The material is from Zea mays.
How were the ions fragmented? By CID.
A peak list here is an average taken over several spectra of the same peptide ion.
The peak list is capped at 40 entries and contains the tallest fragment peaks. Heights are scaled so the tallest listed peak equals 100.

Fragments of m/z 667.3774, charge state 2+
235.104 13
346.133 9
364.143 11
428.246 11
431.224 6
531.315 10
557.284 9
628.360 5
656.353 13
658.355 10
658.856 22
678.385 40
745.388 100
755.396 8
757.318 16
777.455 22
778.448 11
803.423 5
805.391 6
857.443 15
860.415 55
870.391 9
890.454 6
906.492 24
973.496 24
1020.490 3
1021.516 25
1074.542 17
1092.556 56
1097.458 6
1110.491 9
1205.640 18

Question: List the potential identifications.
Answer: KLADEVFSIVGR
Estimated confidence: high

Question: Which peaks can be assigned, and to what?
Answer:
y5 531.315
y6 678.385
y7 777.455
y8 906.492
y9 1021.516
y10 1092.556
y11 1205.640
b4 428.246
b5 557.284
b6 656.353
b7 803.423
b8 890.454
y10-18 1074.542
a6 628.360
p-18(2+) 658.355
p-17(2+) 658.856
int. FS 235.104
y7+i 778.448

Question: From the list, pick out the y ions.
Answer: y5, y6, y7, y8, y9, y10 and y11.